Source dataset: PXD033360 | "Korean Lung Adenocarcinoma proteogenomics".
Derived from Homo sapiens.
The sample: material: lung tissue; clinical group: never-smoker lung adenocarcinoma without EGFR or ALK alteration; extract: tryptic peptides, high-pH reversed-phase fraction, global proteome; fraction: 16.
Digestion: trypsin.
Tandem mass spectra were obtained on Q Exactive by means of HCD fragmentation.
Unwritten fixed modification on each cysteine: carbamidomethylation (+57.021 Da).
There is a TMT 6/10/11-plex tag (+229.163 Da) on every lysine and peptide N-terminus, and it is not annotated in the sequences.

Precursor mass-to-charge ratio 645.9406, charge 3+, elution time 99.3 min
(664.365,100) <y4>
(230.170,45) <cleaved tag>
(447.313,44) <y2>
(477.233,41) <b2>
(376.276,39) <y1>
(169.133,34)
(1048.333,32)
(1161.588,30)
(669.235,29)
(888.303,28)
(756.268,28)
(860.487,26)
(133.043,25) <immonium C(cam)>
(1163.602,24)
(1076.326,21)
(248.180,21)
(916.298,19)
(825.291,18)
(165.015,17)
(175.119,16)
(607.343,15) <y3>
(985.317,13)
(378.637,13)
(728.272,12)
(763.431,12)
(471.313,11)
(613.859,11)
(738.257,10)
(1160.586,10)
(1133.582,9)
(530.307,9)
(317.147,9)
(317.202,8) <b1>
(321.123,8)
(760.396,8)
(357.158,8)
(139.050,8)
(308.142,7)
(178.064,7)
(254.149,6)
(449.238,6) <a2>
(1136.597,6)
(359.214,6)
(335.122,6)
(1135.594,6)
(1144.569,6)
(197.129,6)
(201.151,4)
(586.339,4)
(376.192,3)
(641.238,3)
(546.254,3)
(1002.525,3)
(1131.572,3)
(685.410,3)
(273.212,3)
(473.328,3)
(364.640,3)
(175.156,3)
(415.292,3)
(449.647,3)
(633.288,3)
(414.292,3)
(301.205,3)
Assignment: SCCSCCPMGCAK [98%]
Elemental formula: C68[13C]8H128N20[15N]2O24S6
Calculated monoisotopic mass: 1934.8005 Da
Explained intensity: 35%
Cleavages seen: 6 of 11
From protein: Metallothionein-1L (MT1L, Q93083)
Position in protein: 32-43
Protein's organism: Homo sapiens
Precursor neutral mass: 1934.800 Da
Order taken from the database: C3-M8